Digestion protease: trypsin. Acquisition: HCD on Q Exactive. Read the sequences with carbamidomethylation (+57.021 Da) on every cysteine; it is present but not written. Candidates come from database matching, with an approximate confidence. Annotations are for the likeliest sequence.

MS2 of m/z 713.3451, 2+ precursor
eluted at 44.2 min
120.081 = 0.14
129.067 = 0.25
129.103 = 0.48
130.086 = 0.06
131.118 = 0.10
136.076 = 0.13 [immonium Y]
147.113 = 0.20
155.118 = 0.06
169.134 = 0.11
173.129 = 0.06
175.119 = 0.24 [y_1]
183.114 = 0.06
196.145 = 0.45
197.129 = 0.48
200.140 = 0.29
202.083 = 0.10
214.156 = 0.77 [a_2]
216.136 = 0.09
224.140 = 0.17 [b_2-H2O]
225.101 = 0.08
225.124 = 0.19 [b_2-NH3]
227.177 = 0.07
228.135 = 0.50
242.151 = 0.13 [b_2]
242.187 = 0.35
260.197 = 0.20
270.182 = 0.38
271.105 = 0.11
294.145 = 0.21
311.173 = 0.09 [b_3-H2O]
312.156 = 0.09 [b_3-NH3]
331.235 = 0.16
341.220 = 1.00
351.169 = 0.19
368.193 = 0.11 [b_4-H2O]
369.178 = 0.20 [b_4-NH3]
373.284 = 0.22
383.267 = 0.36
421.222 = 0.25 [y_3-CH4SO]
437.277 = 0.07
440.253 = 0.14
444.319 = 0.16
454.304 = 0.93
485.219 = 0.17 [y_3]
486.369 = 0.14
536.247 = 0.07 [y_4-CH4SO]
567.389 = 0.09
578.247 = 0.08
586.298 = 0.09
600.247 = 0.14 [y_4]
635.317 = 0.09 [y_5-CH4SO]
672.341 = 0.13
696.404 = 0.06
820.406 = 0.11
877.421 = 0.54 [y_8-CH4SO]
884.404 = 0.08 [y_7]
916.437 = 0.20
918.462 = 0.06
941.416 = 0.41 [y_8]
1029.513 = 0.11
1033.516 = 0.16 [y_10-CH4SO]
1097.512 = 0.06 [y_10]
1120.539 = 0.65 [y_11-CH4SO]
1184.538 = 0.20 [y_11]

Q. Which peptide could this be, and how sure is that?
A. QISGVGGQVDYM(+15.99)R
ID confidence: 99%
Lower-ranked matches: none

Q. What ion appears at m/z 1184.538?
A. The ion at m/z 1184.538 is y_11, corresponding to the last 11 residues (SGVGGQVDYMR), charge 1+.

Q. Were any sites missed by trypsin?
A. None.

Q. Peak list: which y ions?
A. y1, y3, y4, y7, y8, y10 and y11.

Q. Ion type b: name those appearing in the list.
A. b2.